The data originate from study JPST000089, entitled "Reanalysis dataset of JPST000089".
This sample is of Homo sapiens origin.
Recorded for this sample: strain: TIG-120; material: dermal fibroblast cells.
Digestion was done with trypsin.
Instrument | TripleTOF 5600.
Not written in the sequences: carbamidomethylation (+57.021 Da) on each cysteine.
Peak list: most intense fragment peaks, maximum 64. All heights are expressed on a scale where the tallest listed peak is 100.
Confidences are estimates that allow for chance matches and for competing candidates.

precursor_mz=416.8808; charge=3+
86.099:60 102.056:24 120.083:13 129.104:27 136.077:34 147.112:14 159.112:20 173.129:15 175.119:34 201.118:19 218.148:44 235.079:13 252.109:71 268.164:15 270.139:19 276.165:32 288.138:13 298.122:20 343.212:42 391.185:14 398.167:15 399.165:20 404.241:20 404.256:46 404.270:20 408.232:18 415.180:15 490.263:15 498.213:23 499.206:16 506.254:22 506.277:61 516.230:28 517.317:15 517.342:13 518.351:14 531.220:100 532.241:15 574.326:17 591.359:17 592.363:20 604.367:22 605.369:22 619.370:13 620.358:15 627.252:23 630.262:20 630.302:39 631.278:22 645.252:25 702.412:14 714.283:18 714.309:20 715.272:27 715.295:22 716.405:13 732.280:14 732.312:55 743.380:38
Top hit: NHYTESISVAK
Probability: 0.99
Chemical formula: C54H85N15O19
Calculated monoisotopic mass: 1247.6146 Da
Error: +4.8 ppm
Bond coverage: 9 of 10
Order taken from the database: N1-H2
Ion assignments: 86.099 -> Imm-L/I; 102.056 -> Imm-E; 129.104 -> y(1)-H2O; 136.077 -> Imm-Y; 147.112 -> y(1); 159.112 -> y(3)++; 218.148 -> y(2); 235.079 -> b(2)-NH3; 252.109 -> b(2); 404.256 -> y(4); 415.180 -> b(3); 490.263 -> y(9)-H2O++; 498.213 -> b(4)-H2O; 516.230 -> b(4); 517.342 -> y(5); 531.220 -> int(HYTE); 604.367 -> y(6); 627.252 -> b(5)-H2O; 645.252 -> b(5); 714.283 -> b(6)-H2O; 715.272 -> b(6)-NH3